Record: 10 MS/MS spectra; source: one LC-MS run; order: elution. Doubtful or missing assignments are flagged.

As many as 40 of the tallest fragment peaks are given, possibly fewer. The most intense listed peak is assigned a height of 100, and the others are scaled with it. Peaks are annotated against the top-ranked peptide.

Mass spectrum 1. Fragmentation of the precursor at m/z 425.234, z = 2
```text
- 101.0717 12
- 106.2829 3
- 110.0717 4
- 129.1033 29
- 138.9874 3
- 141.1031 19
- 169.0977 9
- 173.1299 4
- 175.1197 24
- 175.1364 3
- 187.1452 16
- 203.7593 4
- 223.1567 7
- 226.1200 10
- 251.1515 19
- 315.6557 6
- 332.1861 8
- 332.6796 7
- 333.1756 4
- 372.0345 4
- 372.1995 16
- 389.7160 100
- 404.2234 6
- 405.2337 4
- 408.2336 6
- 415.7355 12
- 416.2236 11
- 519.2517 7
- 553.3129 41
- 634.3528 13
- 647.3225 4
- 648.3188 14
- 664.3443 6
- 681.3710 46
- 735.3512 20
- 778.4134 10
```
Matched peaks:
101.0717,imm(Q)
141.1031,a2
169.0977,b2
175.1197,y1
226.1200,internal PQ
332.1861,y5-18^2
332.6796,y5-17^2
389.7160,y6^2
553.3129,y4
664.3443,y5-17
681.3710,y5
Peptide: APQYSKR
Estimated probability: 80%

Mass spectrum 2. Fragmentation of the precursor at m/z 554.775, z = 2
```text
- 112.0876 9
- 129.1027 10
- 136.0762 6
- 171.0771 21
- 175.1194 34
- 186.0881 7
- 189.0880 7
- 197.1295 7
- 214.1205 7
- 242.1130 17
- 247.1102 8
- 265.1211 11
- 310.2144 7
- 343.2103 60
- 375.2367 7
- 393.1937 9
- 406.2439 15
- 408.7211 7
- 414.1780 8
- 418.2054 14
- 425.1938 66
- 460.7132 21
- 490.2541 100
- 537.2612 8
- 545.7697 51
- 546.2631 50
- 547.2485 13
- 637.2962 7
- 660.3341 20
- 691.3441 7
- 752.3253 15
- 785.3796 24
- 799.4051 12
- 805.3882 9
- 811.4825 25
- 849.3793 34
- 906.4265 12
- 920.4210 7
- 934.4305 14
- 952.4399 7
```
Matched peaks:
112.0876,imm(R-17)
136.0762,imm(Y)
175.1194,y1
265.1211,a2
408.7211,y6^2
418.2054,y3
490.2541,y7^2
545.7697,p-18^2
546.2631,p-17^2
547.2485,y4
660.3341,y5
691.3441,b5
799.4051,y6-17
805.3882,b6
934.4305,b7
Peptide: EYRLENER
Estimated probability: 99%
Intensity explained: 46% | Bond coverage: 7 of 7 | Stretches of unproven order: none
Likely co-fragmented peptide: TSAPDM[+15.9949]DSLR (2+), giving b2 189.0880, y3 375.2367, y5 637.2962, y6 752.3253, y7 849.3793, y8 920.4210

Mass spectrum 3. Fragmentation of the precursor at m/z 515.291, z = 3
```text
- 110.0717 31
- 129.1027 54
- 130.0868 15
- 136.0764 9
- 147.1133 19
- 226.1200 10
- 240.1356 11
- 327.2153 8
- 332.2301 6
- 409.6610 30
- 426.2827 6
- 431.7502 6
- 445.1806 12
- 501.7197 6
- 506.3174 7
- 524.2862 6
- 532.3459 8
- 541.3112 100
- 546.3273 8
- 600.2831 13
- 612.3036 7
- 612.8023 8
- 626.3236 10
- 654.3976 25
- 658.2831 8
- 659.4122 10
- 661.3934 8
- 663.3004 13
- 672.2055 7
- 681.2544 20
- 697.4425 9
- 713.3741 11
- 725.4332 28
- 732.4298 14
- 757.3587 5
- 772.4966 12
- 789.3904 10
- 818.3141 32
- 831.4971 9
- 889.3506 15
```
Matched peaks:
129.1027,y1-18
130.0868,y1-17
147.1133,y1
332.2301,y3
532.3459,y5
600.2831,b5
661.3934,y6
713.3741,b6
732.4298,y7
831.4971,y8
Peptide: GK[+42.0106]PQM[+15.9949]IVAETVKGK
Estimated probability: 65%
Alternative assignments: [+42.0106]-GKPQM[+15.9949]IVAETVKGK - 35%
Protein match: Transketolase (GFC01_14715, A0A6N7IVE3) | Residues: 230-243

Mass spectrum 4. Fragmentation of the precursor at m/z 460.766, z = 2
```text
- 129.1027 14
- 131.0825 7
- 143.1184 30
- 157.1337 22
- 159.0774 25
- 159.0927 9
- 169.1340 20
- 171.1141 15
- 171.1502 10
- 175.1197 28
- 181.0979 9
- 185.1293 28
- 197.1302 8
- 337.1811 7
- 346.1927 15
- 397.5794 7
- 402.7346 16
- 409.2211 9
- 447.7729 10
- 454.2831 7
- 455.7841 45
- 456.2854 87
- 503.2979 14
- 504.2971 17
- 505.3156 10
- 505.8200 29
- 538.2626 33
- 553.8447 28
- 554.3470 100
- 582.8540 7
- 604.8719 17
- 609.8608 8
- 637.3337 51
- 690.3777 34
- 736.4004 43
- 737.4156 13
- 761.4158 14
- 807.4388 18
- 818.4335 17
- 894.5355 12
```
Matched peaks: nothing assigned
Peptide: none found

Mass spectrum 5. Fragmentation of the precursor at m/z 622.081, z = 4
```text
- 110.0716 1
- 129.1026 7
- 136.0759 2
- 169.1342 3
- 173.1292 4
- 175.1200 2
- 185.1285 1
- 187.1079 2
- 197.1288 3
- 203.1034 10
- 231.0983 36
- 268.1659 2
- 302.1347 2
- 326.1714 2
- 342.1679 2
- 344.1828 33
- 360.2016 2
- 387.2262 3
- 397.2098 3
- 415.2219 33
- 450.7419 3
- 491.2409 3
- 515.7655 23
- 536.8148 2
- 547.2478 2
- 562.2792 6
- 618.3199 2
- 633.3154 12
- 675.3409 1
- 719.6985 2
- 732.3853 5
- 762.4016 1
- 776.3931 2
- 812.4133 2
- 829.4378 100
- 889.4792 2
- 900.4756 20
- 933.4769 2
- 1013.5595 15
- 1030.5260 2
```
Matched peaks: nothing assigned
Peptide: no peptide assigned

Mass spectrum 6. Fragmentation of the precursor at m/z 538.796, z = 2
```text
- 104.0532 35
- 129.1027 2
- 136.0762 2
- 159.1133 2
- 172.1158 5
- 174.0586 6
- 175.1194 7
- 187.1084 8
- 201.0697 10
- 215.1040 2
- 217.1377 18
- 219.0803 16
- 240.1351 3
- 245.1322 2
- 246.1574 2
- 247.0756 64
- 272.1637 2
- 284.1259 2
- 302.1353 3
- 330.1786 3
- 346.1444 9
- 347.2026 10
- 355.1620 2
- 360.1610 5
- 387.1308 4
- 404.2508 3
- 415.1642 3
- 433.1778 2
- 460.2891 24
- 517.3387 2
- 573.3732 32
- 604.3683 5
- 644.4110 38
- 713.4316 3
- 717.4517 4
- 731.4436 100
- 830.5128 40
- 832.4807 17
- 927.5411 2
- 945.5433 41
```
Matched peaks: nothing assigned
Peptide: unassigned

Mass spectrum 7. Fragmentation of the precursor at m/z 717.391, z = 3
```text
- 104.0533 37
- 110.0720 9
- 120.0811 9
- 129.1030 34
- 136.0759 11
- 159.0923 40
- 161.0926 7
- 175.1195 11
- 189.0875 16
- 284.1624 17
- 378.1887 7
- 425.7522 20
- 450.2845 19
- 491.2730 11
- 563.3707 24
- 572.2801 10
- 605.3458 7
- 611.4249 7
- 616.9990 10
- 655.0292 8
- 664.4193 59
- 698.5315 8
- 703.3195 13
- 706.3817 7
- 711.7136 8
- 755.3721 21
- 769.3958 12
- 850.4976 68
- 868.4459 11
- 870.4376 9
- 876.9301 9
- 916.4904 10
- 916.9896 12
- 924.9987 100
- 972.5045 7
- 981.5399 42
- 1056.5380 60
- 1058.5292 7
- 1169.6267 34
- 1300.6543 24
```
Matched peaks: nothing assigned
Peptide: none found

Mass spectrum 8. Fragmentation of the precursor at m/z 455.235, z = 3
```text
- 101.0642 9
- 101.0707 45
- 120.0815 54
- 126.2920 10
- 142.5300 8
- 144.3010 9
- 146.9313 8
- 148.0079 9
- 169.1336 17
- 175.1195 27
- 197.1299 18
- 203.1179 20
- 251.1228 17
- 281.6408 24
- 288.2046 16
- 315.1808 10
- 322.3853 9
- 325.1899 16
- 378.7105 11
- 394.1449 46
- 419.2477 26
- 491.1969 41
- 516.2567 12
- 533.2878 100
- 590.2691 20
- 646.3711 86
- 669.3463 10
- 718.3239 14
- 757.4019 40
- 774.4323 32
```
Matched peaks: nothing assigned
Peptide: unassigned

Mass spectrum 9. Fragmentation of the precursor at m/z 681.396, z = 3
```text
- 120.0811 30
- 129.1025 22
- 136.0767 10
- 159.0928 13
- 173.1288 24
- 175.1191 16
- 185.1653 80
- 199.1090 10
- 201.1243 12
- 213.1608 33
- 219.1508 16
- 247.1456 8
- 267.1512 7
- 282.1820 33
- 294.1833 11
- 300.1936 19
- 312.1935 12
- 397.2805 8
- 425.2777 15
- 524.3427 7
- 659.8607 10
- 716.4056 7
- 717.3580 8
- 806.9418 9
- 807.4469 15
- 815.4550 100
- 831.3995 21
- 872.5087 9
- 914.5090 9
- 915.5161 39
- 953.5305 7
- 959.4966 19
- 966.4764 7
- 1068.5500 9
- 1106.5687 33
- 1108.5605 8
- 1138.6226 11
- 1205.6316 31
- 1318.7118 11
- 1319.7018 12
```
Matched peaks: nothing assigned
Peptide: no confident match

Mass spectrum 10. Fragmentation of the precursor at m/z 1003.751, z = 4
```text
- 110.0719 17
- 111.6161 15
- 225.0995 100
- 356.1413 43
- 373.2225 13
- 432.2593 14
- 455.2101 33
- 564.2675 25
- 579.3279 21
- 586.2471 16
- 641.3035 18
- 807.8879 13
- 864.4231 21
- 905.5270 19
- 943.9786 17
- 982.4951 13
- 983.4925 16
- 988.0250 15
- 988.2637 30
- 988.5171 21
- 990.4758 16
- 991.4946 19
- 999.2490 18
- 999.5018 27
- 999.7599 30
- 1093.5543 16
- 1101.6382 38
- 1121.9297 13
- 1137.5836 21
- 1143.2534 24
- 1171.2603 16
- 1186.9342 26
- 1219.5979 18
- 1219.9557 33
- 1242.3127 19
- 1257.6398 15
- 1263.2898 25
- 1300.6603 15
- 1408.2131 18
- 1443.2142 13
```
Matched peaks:
110.0719,imm(H)
225.0995,b2
356.1413,b3
432.2593,y4
455.2101,b4
564.2675,b10^2
579.3279,y5
586.2471,b5
641.3035,b12-18^2
807.8879,b15^2
864.4231,b16^2
905.5270,y8
990.4758,b9
999.2490,p-18^4
999.5018,p-17^4
999.7599,p-17^4 isotope
1093.5543,y20^2
1101.6382,y10
1219.5979,y34^3
1263.2898,y35^3
1300.6603,y24^2
1443.2142,y27^2
Peptide: SHMVMPHGIHATISDLVTQAHVGM[+15.9949]DNDPVNLVFSAVR
Estimated probability: 90%
Intensity explained: 62% | Bond coverage: 14 of 36 | Stretches of unproven order: S1-H2, P6-I9, A11-I13, S14-D15, T18-D27, P28-V29, N30-V32, S34-R37

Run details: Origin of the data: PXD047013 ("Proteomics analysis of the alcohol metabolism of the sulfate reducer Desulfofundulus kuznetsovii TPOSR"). The sample material stems from Desulfofundulus sp. TPOSR. Recorded for this sample: strain: TPOSR (DSM 110707); genome: GCF_011393055.1; material: cells; treatment: lactate (20 mM) as electron donor; time: mid-exponential phase. Proteins were subjected to digestion with trypsin. Instrument: Orbitrap Exploris 480 (fragmentation by HCD).